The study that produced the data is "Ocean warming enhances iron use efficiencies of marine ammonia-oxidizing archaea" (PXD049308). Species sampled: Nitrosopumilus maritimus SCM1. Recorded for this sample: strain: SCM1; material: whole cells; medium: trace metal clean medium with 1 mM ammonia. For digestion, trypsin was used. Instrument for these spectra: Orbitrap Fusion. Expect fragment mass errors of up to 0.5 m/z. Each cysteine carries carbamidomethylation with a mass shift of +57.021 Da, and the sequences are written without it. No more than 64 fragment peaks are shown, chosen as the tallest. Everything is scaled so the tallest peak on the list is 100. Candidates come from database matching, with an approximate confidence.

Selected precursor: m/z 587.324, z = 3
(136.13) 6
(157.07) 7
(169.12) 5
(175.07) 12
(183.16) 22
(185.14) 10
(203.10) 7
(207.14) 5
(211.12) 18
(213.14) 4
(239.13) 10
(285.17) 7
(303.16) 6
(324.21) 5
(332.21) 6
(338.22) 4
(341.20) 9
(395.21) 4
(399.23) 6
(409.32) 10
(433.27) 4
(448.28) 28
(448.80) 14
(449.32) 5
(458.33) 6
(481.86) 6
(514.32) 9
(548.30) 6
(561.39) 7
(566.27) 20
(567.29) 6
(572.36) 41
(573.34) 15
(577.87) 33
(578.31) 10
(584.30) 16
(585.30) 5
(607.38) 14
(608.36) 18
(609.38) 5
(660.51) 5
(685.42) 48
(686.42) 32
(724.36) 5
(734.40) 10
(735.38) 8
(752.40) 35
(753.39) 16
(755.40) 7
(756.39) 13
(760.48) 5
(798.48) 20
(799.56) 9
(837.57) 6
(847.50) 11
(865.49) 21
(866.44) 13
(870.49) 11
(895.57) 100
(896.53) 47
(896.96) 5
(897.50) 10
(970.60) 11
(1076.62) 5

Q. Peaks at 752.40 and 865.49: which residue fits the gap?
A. The separation is 113.09, consistent with leucine or isoleucine (L/I) at residue mass 113.08.

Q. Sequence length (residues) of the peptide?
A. Number of residues: 15.

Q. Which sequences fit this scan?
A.
1. HTPFTPALPLLYAYR	99%

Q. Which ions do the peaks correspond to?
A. y1 (175.07), y2 (338.22), y3 (409.32), y4 (572.36), y5 (685.42), y6 (798.48), y7 (895.57), y7²⁺ (448.28), b2 (239.13), b5 (584.30), b6²⁺ (341.20), b7 (752.40), b8 (865.49), b8²⁺ (433.27), b9²⁺ (481.86), y1-H2O (157.07), b5-H2O (566.27), b7-H2O (734.40), b8-H2O (847.50), a2 (211.12), imm. Y (136.13), b5-H2O iso1 (567.29), y4 iso1 (573.34), b5 iso1 (585.30), b7 iso1 (753.39), y6 iso1 (799.56), b8 iso1 (866.44), y7 iso1 (896.53)

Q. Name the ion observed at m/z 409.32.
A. For m/z 409.32, the assignment is y3: the last 3 residues (AYR), charge 1+.